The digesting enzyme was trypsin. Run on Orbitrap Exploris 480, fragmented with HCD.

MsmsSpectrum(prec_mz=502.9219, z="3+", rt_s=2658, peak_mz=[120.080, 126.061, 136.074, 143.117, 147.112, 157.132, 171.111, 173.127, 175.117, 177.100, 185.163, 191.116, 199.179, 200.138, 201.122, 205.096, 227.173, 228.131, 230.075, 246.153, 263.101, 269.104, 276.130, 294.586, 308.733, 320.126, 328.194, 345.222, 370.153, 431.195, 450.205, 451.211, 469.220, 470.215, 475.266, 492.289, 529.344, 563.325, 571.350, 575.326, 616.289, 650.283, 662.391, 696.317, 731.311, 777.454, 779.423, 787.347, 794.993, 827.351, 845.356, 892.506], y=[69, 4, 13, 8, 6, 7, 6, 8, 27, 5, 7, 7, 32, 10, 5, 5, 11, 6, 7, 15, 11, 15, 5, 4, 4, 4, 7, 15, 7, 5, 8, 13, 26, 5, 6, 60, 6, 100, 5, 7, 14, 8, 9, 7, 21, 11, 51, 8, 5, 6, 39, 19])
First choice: HMTVFDNVAFGLR (0.99)
Modifications: none
Chemical formula: C68H103N19O18S
Explained intensity: 64%
Bond coverage: 10 of 12
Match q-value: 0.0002
Observed mass: 1505.744 Da
Residues the ladder does not order: H1-M2, G11-L12
Fragment ions:
120.08,F immonium
143.12,internal VA-28
171.11,internal VA
173.13,internal TV-28
175.12,y(1)
177.10,internal FG-28
201.12,internal TV
205.10,internal FG
230.08,internal DN
263.10,internal FD
269.10,b(2)
276.13,internal AFG
328.19,y(3)-17
345.22,y(3)
370.15,b(3)
451.21,b(4)-18
469.22,b(4)
475.27,y(4)-17
492.29,y(4)
563.33,y(5)
616.29,b(5)
662.39,y(6)
731.31,b(6)
827.35,b(7)-18
845.36,b(7)